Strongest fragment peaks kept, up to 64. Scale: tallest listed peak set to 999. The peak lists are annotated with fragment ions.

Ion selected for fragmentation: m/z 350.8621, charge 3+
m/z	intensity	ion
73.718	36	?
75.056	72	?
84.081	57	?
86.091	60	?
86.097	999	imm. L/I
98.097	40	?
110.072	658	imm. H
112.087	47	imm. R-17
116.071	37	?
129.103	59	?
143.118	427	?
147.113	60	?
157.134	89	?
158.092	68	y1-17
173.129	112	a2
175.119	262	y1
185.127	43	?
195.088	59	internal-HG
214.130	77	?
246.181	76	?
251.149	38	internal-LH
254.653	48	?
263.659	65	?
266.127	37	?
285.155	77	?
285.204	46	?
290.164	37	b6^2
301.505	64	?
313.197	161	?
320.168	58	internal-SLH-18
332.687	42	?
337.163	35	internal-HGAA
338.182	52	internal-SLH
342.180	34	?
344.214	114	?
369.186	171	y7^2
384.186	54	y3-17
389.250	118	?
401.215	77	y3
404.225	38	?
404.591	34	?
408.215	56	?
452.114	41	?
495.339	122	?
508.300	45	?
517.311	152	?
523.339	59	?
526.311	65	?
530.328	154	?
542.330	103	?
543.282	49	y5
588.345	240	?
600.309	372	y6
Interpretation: LSLHGAAPER (prob. 99%)
PTMs: none
Monoisotopic mass: 1049.5618 Da
Precursor error: +2.5 ppm
Intensity explained: 51%
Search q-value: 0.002
Neutral mass: 1049.564 Da
Order not shown by the fragments: L1-L3, P8-E9

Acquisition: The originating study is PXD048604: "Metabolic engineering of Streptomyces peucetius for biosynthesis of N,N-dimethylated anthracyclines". Sample organism: Streptomyces peucetius subsp. caesius. enzyme=trypsin. Instrument used: Q Exactive HF. Fragmentation used: HCD.